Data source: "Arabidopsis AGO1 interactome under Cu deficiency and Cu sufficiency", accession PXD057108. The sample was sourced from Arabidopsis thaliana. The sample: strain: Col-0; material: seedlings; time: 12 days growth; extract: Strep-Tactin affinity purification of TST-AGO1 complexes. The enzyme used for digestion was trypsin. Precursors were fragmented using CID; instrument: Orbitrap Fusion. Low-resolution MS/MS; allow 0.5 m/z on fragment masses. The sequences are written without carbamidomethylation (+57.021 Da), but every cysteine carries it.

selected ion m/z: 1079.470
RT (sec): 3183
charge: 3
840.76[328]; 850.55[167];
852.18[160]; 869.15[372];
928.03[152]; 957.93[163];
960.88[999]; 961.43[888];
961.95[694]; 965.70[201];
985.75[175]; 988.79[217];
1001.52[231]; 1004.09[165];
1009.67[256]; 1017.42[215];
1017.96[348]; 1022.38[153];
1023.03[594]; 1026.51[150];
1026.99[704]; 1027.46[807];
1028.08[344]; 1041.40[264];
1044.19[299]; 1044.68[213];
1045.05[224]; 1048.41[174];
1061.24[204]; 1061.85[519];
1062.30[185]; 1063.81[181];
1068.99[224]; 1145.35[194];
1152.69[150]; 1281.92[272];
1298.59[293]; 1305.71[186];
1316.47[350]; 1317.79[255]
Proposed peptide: M(+15.99)SYSPQTGDGYLPSGPPPPSGYANAM(+15.99)YEGGR
P(correct): 0.60
Competing matches: something else 0.40
Peak identities:
840.76  y16++
869.15  y17++
960.88  y19++
1017.96  y20++
1316.47  b12
1022.38  b10-H2O
1298.59  b12-H2O